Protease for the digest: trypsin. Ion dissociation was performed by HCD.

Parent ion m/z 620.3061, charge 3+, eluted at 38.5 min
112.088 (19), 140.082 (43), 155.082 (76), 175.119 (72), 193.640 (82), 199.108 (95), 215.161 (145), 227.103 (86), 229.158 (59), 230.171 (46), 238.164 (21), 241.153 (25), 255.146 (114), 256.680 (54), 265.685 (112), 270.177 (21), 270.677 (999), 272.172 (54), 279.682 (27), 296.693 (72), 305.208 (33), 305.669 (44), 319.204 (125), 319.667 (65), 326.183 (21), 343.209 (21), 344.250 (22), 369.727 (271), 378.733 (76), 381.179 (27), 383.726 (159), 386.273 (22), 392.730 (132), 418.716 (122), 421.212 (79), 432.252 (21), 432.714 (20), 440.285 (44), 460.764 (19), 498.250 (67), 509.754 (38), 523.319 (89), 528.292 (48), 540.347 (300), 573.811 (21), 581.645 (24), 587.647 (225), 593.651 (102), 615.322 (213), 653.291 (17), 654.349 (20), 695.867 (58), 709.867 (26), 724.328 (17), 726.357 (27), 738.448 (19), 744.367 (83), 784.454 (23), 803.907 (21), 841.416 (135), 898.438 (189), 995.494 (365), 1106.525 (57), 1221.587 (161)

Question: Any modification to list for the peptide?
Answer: Modified: yes (a TMT 6/10/11-plex tag on the N-terminus and phosphorylation on T3).

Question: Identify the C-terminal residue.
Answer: That is arginine (R).

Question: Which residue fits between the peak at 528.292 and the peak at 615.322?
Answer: Between the peaks lies a gap of 87.030, matching serine (S), for which the residue mass is 87.032.

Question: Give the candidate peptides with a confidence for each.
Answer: [TMT6plex]-RAT[Phospho]PEPGPESGQAPR (99%)

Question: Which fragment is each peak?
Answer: immonium R-NH3 112.088, PG internal 155.082, y1+ 175.119, b1++ 193.640, PE-CO internal 199.108, PE internal 227.103, b2++ 229.158, cleaved tag 230.171, y2-NH3+ 255.146, b3-H3PO4++ 270.677, y2+ 272.172, b4-H3PO4++ 319.204, b3++ 319.667, y3-NH3+ 326.183, y3+ 343.209, PEPG internal 381.179, b5-H3PO4++ 383.726, b1+ 386.273, y8++ 421.212, b6-H3PO4++ 432.252, b5++ 432.714, b2-NH3+ 440.285, b7-H3PO4++ 460.764, y10++ 498.250, b7++ 509.754, y5+ 528.292, b3-H3PO4+ 540.347, b9-H3PO4++ 573.811, prec-H3PO4+++ 587.647, y6+ 615.322, b12-H3PO4++ 709.867, y7-H2O+ 726.357, y7+ 744.367, y8+ 841.416, y9+ 898.438, y10+ 995.494, y11-H2O+ 1106.525, y12+ 1221.587

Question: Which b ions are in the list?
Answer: b1, b2, b3, b5 and b7.